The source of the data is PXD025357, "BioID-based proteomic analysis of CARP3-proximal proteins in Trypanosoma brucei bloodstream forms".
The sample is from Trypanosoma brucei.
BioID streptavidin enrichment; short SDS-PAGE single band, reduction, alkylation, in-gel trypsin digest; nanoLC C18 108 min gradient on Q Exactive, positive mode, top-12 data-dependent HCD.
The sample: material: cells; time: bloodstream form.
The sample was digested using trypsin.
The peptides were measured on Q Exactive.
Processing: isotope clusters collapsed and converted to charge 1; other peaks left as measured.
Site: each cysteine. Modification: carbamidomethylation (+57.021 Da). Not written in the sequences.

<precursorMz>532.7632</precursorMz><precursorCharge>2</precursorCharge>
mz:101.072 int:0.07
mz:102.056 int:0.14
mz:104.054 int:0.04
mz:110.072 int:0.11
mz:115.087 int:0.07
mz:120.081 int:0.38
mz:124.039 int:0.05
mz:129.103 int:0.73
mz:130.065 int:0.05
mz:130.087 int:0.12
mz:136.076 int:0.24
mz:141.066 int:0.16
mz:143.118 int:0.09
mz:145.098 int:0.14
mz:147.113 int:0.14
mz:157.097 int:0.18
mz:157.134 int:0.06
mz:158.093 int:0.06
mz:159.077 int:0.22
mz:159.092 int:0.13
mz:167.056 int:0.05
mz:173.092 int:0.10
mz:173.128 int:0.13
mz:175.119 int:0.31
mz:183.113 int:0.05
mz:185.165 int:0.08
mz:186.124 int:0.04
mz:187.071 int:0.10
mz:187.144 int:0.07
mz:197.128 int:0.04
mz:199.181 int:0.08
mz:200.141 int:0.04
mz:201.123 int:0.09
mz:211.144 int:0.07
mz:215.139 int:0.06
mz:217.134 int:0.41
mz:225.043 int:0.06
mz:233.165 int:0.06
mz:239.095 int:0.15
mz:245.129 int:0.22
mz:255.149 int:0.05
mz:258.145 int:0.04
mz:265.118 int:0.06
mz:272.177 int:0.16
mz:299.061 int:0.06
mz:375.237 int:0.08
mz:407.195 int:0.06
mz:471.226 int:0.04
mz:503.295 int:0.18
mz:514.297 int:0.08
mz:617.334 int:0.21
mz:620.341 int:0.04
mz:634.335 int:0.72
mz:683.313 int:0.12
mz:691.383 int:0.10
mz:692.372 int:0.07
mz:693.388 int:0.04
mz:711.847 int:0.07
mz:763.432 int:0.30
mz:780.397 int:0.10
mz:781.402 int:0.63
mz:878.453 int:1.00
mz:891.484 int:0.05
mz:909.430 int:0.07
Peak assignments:
y(1) +R 175.12
y(3) +SI 375.24
y(4) +Q 503.30
y(5) +M 634.34
y(6) +F 781.40
y(7) +P 878.45
b(2) +GE 187.07
y(1)-NH3 158.09
a(2) 159.08
imm Q 101.07
imm E 102.06
imm M 104.05
imm F 120.08
What it could be:
1. GEPFMQSIR: 99%
PTMs: none
Chemical formula: C46H73N13O14S
Calculated monoisotopic mass: 1063.5121 Da
Mass error: -0.2 ppm
Explained intensity: 41%
Cleavages seen: 6 of 8
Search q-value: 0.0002
Protein: Cation-transporting ATPase, putative (Tb08.12O16.210, Q57YG5)
Position in protein: 1182-1190